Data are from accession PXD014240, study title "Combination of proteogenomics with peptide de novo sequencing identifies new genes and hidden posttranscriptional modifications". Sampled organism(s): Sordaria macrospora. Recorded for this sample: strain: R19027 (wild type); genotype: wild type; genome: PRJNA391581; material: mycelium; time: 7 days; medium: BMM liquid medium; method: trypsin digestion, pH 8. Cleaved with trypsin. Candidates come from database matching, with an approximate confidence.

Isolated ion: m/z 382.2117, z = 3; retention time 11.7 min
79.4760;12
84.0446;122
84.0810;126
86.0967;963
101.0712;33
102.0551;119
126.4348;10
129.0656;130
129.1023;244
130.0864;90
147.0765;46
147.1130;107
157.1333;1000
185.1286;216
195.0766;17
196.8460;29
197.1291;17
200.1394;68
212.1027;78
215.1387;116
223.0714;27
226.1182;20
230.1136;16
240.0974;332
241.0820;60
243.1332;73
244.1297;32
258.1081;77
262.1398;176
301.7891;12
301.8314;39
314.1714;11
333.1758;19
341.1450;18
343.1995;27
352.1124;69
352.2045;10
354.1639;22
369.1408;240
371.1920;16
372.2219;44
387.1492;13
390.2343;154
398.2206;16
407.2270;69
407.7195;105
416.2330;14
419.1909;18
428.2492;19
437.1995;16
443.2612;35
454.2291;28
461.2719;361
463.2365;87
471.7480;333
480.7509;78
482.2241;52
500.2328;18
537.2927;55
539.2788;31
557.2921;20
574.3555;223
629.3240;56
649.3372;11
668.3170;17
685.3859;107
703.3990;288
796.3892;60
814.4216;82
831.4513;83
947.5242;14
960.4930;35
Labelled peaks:
147.1130  y1
262.1398  y2
390.2343  y3
461.2719  y4
574.3555  y5
703.3990  y6
352.2045  y6^2
831.4513  y7
416.2330  y7^2
960.4930  y8
480.7509  y8^2
537.2927  y9^2
185.1286  b2
314.1714  b3
129.1023  y1-18
130.0864  y1-17
244.1297  y2-18
372.2219  y3-18
443.2612  y4-18
685.3859  y6-18
343.1995  y6-18^2
407.2270  y7-18^2
407.7195  y7-17^2
471.7480  y8-18^2
157.1333  a2
200.1394  int(AK)
215.1387  int(LE-28)
230.1136  int(EQ-28)
240.0974  int(EQ-18)
243.1332  int(LE)
258.1081  int(EQ)
369.1408  int(EQE-18)
371.1920  int(LEQ)
387.1492  int(EQE)
428.2492  int(LAKD)
500.2328  int(LEQE)
84.0446  E-18 immonium
84.0810  K-17 immonium
86.0967  L/I immonium
101.0712  Q immonium
102.0551  E immonium
Peptide: ALEQELAKDK
Posterior probability: 99%
Modifications: none
Theoretical neutral mass: 1143.6136 Da
Precursor mass error: -0.2 ppm
Share of listed intensity explained: 85%
Backbone bonds with an ion: 9 of 9
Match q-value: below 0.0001
Protein match: Anthranilate synthase (SMACR_08688, A0A8S8ZG58)
Location: 107-116
Organism: Sordaria macrospora
Precursor neutral mass: 1143.613 Da